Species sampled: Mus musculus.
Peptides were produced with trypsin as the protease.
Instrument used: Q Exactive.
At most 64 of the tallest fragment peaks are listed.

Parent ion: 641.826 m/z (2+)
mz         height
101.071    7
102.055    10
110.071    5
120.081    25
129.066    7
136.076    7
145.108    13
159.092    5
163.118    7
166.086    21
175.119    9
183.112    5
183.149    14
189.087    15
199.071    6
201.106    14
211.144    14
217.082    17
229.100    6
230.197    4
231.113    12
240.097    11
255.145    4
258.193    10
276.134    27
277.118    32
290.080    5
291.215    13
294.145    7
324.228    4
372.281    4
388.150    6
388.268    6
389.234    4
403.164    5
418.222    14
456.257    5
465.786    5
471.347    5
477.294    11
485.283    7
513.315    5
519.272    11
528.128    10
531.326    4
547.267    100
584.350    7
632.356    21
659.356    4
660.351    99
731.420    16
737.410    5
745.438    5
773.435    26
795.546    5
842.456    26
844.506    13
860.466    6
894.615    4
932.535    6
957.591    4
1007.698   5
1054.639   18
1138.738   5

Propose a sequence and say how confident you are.
[iTRAQ4plex]-LC[Carbamidomethyl]ELLSEQF [99%]

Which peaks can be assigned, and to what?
{"b3": 547.267, "b4": 660.351, "y2-NH3": 277.118, "y2-H2O": 276.134, "b6-H2O": 842.456, "b5": 773.435, "Imm-F": 120.081, "y1": 166.086, "a4": 632.356, "SE internal": 217.082, "SE-CO internal": 189.087, "b2": 418.222, "intact tag": 145.108, "a3": 519.272, "Imm-E": 102.055, "b1": 258.193, "Imm-Q": 101.071, "y2": 294.145, "b6": 860.466, "SE-H2O internal": 199.071, "C[Carbamidomethyl]EL internal": 403.164, "C[Carbamidomethyl]E internal": 290.080, "a5": 745.438, "a1": 230.197}

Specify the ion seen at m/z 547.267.
Identity of m/z 547.267: b3 - the first 3 residues (LCE), charge 1+.

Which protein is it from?
AP-2 complex subunit alpha-2 (Ap2a2, P17427), residues 930 to 938.

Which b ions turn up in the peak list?
b1, b2, b3, b4, b5 and b6.

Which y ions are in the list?
y1 and y2.